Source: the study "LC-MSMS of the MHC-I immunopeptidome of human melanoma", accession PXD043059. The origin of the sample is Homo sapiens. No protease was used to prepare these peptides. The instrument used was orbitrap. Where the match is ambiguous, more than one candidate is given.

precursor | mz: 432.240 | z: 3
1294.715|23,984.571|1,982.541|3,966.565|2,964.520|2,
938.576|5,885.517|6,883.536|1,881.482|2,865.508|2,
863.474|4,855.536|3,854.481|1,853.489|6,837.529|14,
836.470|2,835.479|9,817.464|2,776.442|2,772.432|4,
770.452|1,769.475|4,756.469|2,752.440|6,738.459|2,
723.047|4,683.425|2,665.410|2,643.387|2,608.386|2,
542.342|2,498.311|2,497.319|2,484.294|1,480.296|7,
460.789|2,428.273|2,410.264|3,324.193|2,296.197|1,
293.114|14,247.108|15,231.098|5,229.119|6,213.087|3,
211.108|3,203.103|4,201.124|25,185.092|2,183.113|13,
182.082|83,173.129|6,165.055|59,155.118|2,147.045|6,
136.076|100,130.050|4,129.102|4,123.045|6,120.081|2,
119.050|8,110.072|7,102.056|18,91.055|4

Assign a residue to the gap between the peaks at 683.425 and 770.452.
A difference of 87.027 is observed; it matches serine (S), residue mass 87.032.

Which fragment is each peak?
182.08 = y1, 229.12 = b2, 498.31 = b4, 683.43 = b6, 770.45 = b7, 883.54 = b8, 984.57 = b9, 293.11 = y2-H2O, 211.11 = b2-H2O, 324.19 = b3-H2O, 480.30 = b4-H2O, 608.39 = b5-H2O, 665.41 = b6-H2O, 752.44 = b7-H2O, 966.57 = b9-H2O, 102.06 = a1, 201.12 = a2, 203.10 = int(TE-CO), 213.09 = int(TE-H2O), 231.10 = int(TE), 136.08 = imm(Y)

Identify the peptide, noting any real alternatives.
EVIRKGSITEY (prob. 0.99)

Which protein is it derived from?
BCL2/adenovirus E1B 19 kDa protein-interacting protein 2 (BNIP2, Q12982), residues 108 to 118.